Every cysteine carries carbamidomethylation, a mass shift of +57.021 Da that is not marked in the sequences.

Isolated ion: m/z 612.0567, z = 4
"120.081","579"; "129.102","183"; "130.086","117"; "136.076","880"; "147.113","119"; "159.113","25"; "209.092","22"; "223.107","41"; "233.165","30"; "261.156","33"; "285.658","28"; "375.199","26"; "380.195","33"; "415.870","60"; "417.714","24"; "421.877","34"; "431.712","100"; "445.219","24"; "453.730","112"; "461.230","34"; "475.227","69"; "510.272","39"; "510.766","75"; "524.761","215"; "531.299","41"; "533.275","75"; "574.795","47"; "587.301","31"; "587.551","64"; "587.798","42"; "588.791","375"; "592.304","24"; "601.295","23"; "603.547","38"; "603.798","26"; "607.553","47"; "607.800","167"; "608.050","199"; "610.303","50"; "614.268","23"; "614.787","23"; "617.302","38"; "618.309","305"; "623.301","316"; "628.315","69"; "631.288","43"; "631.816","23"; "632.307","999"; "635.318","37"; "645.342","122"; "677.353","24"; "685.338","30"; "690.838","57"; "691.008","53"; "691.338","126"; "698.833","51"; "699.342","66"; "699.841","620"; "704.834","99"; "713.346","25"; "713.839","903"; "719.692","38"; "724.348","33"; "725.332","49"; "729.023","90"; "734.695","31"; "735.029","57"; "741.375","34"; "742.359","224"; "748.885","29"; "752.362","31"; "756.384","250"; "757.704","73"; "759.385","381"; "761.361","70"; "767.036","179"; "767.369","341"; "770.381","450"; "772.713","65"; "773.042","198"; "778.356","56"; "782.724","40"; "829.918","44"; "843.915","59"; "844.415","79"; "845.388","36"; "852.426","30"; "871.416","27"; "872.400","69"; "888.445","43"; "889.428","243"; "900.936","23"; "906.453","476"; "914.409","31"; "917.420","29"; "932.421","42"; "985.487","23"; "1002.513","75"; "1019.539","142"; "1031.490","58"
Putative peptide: (ac)-TNRRYESVQSYLFNNRNNK
Conf.: firm, 99%
Formula: C104H161N35O34; Precursor error: +1.3 ppm; Explained intensity: 74%; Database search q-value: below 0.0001; Measured neutral mass: 2444.198 Da
Assigned peaks: 120.081 -> Imm-F, 129.102 -> y1-H2O, 130.086 -> y1-NH3, 136.076 -> Imm-Y, 147.113 -> y1, 261.156 -> y2, 285.658 -> b4++, 375.199 -> y3, 380.195 -> y6++, 421.877 -> b10+++, 431.712 -> b6++, 445.219 -> y7-NH3++, 453.730 -> y7++, 475.227 -> b7++, 510.272 -> y8++, 524.761 -> b8++, 531.299 -> y4, 588.791 -> b9++, 607.553 -> parent-H2O++++, 607.800 -> parent-NH3++++, 608.050 -> parent-NH3++++ isotope, 623.301 -> b10-H2O++, 628.315 -> y5-NH3, 632.307 -> b10++, 635.318 -> y10++, 645.342 -> y5, 690.838 -> y11-NH3++, 691.008 -> b16+++, 691.338 -> b16+++ isotope, 699.342 -> y11++, 704.834 -> b11-H2O++, 713.839 -> b11++, 729.023 -> b17+++, 742.359 -> y6-NH3, 748.885 -> y12++, 759.385 -> y6, 767.036 -> b18+++, 767.369 -> b18+++ isotope, 770.381 -> b12++, 843.915 -> b13++, 844.415 -> b13++ isotope, 845.388 -> b6-NH3, 889.428 -> y7-NH3, 900.936 -> b14++, 906.453 -> y7, 932.421 -> b7-NH3, 1002.513 -> y8-NH3, 1019.539 -> y8, 1031.490 -> b8-NH3

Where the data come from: Protease: trypsin. MS2 spectra: HCD, acquired on Orbitrap Exploris 480.